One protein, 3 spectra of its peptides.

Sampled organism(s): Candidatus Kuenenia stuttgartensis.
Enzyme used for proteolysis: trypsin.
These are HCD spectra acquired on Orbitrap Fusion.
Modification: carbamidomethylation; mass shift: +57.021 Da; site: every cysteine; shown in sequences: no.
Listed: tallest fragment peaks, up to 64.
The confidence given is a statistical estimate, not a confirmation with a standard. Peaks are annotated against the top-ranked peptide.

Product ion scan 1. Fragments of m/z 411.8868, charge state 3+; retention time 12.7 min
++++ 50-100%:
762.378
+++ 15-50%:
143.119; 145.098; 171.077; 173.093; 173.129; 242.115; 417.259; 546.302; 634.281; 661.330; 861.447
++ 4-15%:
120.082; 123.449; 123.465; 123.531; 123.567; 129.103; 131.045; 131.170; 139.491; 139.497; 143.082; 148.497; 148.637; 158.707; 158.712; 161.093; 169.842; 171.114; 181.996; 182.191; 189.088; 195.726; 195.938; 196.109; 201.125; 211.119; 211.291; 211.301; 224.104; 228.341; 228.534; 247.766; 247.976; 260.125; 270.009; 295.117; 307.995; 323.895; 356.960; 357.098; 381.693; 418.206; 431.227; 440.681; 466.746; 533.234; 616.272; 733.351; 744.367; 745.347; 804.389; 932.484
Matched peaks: y(6) 762.378, int. STA-H2O 242.115, y(7) 861.447, y(5) 661.330, y(4) 546.302, int. ST-H2O 171.077, a(2) 173.129, int. TA 173.093, int. TA-CO 145.098, int. AV-CO 143.119, y(3) 417.259, y(8) 932.484, y(6)^2 381.693, b(2) 201.125, y(7)^2 431.227, int. STA 260.125, int. ST 189.088, y(8)^2 466.746, int. AV 171.114, y(6)-H2O 744.367, int. ST-CO 161.093, y(6)-NH3 745.347, y(1)-H2O 129.103
Call: LSTAVTDENRK
Match probability: 99%

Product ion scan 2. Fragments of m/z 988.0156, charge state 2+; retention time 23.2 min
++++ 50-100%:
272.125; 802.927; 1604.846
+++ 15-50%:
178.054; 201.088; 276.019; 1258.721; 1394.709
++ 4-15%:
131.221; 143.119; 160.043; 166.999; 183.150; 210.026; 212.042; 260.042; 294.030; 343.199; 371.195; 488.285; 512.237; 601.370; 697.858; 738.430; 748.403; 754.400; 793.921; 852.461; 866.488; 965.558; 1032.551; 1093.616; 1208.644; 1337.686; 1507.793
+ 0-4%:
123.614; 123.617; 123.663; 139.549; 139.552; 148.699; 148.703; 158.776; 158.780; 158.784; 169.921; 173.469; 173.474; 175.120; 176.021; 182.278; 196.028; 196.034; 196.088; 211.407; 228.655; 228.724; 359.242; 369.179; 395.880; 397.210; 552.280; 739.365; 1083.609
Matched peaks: y(14)^2 802.927, y(14) 1604.846, b(3) 272.125, b(2) 201.088, y(12) 1394.709, y(12)^2 697.858, a(4) 343.199, y(7) 866.488, y(9) 1093.616, y(6) 738.430, y(15)^2 852.461, y(4) 488.285, y(10) 1208.644, b(4) 371.195, y(8) 965.558, y(5) 601.370, y(13) 1507.793, y(13)^2 754.400, int. PIGED 512.237, y(11) 1337.686, y(14)-H2O^2 793.921, y(1) 175.120, y(3) 359.242, int. EAVP 397.210
Call: AEAVPIGEDQVQHIELAR
Match probability: 99%

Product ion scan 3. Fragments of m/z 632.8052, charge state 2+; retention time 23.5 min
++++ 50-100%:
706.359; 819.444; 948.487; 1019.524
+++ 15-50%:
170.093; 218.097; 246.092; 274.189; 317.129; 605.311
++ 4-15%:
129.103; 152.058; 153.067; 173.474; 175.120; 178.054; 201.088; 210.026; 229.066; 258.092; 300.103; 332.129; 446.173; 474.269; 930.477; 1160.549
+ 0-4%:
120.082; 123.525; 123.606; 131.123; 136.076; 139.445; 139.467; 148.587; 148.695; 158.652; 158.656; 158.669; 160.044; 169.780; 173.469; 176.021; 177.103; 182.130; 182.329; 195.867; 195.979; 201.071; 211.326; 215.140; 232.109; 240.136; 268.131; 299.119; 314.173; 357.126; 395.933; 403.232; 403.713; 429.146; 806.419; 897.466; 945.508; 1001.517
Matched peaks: y(9) 1019.524, y(6) 706.359, y(8) 948.487, y(7) 819.444, b(2) 246.092, a(2) 218.097, b(3) 317.129, y(5) 605.311, y(2) 274.189, b(4) 446.173, y(4) 474.269, y(1) 175.120, b(2)-NH3 229.066, b(3)-NH3 300.103, y(8)-H2O 930.477, int. AE 201.088, int. MAE 332.129, y(3) 403.232, y(9)-H2O 1001.517, b(4)-NH3 429.146, int. IT 215.140, int. AEI 314.173, b(3)-H2O 299.119
Call: NMAEITMAEVR
Match probability: 99%

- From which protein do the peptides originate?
  Tryptophan--tRNA ligase (trpS, Q1Q3U6, Kuenenia stuttgartiensis).

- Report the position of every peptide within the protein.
  AEAVPIGEDQVQHIELAR (147-164), LSTAVTDENRK (221-231), NMAEITMAEVR (316-326).

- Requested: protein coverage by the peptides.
  Coverage by residue: 40 of 332 (12%).